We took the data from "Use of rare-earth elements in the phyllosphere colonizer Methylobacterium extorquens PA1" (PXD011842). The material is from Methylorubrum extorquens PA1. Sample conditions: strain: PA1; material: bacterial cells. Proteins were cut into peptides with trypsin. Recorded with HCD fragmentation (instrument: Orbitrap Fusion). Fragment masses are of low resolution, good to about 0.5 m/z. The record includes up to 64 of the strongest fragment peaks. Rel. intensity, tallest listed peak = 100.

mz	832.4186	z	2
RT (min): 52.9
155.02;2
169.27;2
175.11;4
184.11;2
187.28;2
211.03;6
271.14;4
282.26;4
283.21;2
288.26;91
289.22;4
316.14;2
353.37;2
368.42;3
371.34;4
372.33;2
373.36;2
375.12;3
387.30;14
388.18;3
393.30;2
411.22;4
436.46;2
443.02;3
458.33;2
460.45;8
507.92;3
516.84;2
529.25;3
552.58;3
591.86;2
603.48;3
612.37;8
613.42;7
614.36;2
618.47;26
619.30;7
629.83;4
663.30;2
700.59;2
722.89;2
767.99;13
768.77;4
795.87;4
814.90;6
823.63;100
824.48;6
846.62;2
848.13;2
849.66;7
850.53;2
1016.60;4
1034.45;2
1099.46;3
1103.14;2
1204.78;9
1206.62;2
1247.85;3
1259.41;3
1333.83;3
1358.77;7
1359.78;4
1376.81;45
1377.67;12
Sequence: EAIDRDYIVEGDLR
ID confidence: 90%
Modified residues: none
Mass error: +0.8 ppm
Matched intensity: 65%
Backbone bonds with an ion: 6 of 13
From protein: Small ribosomal subunit protein uS13 (rpsM, A9W4R8)
Species: Methylorubrum extorquens
Neutral mass: 1662.823 Da
Ion assignments: 175.11 y1, 288.26 y2, 460.45 y4, 618.47 y10^2, 767.99 y13^2, 700.59 b6, 1204.78 b10, 1376.81 b12, 1333.83 y11-NH3, 411.22 b4-H2O, 846.62 b7-NH3, 1358.77 b12-H2O, 823.63 precursor-H2O^2, 1377.67 b12 isotope